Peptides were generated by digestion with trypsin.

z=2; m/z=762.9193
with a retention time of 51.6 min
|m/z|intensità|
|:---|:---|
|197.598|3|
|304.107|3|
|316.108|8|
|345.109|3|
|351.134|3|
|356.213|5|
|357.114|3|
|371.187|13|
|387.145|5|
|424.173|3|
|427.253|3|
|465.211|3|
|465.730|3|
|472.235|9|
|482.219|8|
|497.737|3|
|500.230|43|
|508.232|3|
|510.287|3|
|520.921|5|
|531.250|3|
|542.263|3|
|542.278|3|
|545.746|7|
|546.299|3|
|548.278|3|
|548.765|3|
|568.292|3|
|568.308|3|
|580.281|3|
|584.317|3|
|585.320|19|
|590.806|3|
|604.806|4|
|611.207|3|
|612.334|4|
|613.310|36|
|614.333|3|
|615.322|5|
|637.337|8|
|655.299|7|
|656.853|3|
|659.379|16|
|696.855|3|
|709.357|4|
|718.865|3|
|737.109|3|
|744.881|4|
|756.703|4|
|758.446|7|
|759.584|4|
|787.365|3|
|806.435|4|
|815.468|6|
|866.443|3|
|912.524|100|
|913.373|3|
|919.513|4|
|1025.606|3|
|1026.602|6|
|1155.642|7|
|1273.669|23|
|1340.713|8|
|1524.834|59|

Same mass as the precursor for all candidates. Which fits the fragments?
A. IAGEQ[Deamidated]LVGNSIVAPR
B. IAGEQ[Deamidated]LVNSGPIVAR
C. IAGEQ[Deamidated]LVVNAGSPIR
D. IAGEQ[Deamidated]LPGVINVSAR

Answer: D
For the b and y ions, the match counts are 6 for A, 6 for B, 6 for C and 10 for D.

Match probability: 99%
Annotated peaks: {"546.299": "y5", "659.379": "y6", "758.446": "y7", "815.468": "y8", "912.524": "y9", "1025.606": "y10", "1340.713": "y13", "371.187": "b4", "500.230": "b5", "613.310": "b6", "866.443": "b9", "482.219": "b5-H2O", "472.235": "a5", "585.320": "a6", "1524.834": "prec", "387.145": "int(AGEQ[Deamidated])"}